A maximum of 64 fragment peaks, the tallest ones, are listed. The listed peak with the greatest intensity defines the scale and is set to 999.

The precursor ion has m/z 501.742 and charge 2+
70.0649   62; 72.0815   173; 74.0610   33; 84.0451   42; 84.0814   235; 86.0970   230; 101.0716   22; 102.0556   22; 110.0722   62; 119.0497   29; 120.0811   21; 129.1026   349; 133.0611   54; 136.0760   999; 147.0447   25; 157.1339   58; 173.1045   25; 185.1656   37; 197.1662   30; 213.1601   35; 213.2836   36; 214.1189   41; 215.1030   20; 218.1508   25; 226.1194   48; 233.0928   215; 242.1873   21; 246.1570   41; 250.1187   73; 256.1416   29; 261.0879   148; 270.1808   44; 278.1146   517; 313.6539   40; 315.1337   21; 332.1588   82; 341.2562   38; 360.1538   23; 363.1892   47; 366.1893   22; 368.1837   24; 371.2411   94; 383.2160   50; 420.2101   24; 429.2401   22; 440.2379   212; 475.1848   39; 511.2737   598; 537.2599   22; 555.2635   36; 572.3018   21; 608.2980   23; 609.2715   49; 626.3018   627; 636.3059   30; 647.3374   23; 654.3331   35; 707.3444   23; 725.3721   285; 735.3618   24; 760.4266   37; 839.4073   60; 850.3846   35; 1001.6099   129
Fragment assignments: 72.08 = imm. V; 110.07 = imm. H; 136.08 = imm. Y; 214.12 = NV internal; 215.10 = VD internal; 246.16 = y2; 250.12 = a2; 256.14 = y5^2; 261.09 = b2-NH3; 278.11 = b2; 313.65 = y6^2; 360.15 = b3-NH3; 363.19 = y7^2; 366.19 = y3-NH3; 383.22 = y3; 420.21 = y8^2; 440.24 = y4; 475.18 = b4-NH3; 511.27 = y5; 608.30 = y6-H2O; 609.27 = y6-NH3; 626.30 = y6; 725.37 = y7; 839.41 = y8
Best hit: YNVDAGHRA, probability 0.99
Explained intensity: 64%
Backbone bonds with an ion: 7 of 8
Observed mass: 1001.469 Da

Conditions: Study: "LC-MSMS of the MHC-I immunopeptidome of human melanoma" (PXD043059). The sample was prepared from Homo sapiens. The study maps the MHC class I immunopeptidome of human melanoma to identify tumor antigens for immunotherapy. HLA class I-bound peptides were immunopurified and sequenced by LC-MS/MS, and the peptides were identified against sample-specific databases built from RNA-sequencing. The deposited runs come from several melanoma samples (cell lines or tumor tissues), each injected once or twice, with no treatment groups. Protease: none. Note that the instrument was orbitrap.